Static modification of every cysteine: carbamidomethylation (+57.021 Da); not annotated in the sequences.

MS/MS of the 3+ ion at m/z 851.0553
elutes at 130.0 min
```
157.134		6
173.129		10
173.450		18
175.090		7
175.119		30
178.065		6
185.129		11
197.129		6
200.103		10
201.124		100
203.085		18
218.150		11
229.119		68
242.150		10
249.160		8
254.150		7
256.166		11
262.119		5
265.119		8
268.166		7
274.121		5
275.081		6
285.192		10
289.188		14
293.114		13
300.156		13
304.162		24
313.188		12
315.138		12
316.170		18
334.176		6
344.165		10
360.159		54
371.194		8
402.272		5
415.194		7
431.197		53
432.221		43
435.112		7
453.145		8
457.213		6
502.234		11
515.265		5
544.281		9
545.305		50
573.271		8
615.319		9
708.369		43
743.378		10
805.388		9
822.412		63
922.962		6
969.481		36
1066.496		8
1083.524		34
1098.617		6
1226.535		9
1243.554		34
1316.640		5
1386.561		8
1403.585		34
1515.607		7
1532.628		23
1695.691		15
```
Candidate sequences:
- DIMALAAGLYECCNFNYLQER [high]
Elemental formula: C110H167N29O35S3
Theoretical neutral mass: 2550.1342 Da
Error: +3.9 ppm
Species: Fusobacterium nucleatum
Neutral mass: 2550.144 Da
Residues the ladder does not order: D1-I2, A7-G8
Peaks accounted for: AL-CO internal = 157.134 | MA-CO internal = 175.090 | y1+ = 175.119 | AL internal = 185.129 | AAG internal = 200.103 | a2+ = 201.124 | MA internal = 203.085 | b2+ = 229.119 | LQ internal = 242.150 | ALA internal = 256.166 | NF internal = 262.119 | YE-CO internal = 265.119 | CN internal = 275.081 | YE internal = 293.114 | y2+ = 304.162 | LAAG internal = 313.188 | IMA internal = 316.170 | GLY internal = 334.176 | b3+ = 360.159 | LQE internal = 371.194 | y3-NH3+ = 415.194 | b4+ = 431.197 | y3+ = 432.221 | CCN internal = 435.112 | YEC internal = 453.145 | b5+ = 544.281 | y4+ = 545.305 | b6+ = 615.319 | y5+ = 708.369 | b8+ = 743.378 | y6-NH3+ = 805.388 | y6+ = 822.412 | y7+ = 969.481 | y8-NH3+ = 1066.496 | y8+ = 1083.524 | y9-NH3+ = 1226.535 | y9+ = 1243.554 | y10-NH3+ = 1386.561 | y10+ = 1403.585 | y11-NH3+ = 1515.607 | y11+ = 1532.628 | y12+ = 1695.691

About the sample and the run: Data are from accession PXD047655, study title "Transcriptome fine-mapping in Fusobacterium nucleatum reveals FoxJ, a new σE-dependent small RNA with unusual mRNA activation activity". The sample originates from Fusobacterium nucleatum subsp. nucleatum ATCC 23726. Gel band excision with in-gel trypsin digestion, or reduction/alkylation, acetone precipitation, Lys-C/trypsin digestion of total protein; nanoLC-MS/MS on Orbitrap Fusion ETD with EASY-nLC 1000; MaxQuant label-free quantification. Experimental condition: strain: ATCC 23726; material: cells; genome: NZ_CP028109.1. Digestion of the proteins employed trypsin. Fragmentation by HCD; spectra measured on Orbitrap Fusion.